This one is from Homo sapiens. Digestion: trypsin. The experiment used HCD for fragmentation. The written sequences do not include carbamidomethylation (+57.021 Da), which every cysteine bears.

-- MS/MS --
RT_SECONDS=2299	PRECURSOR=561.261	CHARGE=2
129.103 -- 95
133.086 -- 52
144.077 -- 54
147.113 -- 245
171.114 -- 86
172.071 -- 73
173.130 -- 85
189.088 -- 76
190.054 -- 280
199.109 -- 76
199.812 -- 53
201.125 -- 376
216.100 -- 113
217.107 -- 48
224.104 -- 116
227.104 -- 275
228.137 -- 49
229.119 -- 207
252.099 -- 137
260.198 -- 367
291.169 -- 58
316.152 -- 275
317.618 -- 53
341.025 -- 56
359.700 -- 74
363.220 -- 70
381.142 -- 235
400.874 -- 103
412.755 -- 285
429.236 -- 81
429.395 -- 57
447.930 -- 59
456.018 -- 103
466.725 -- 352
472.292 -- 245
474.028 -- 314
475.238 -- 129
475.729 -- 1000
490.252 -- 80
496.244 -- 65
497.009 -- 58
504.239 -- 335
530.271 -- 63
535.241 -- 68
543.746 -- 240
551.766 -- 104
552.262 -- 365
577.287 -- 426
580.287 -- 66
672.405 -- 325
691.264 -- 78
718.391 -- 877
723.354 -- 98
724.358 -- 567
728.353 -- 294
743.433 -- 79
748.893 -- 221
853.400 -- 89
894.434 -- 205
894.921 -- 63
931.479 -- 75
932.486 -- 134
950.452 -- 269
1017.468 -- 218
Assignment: NGPEFSN(deam)DIK [99%]
Formula: C48H72N12O19 | Monoisotopic mass: 1120.5037 Da | Intensity explained: 40% | From protein: Transducin-like enhancer protein 1 (TLE1, Q04724) | Residues: 216-225 | Protein's organism: Homo sapiens
Fragment ions: y1+ = 147.11, y2+ = 260.20, y4+ = 490.25, y5+ = 577.29, y6+ = 724.36, y7+ = 853.40, y8+ = 950.45, y8++ = 475.73, y9++ = 504.24, b2+ = 172.07, y1-H2O+ = 129.10, y8-H2O++ = 466.73, b3-NH3+ = 252.10, b4-NH3+ = 381.14, a2+ = 144.08, prec-H2O++ = 552.26, internal PEFSN(deam)D = 691.26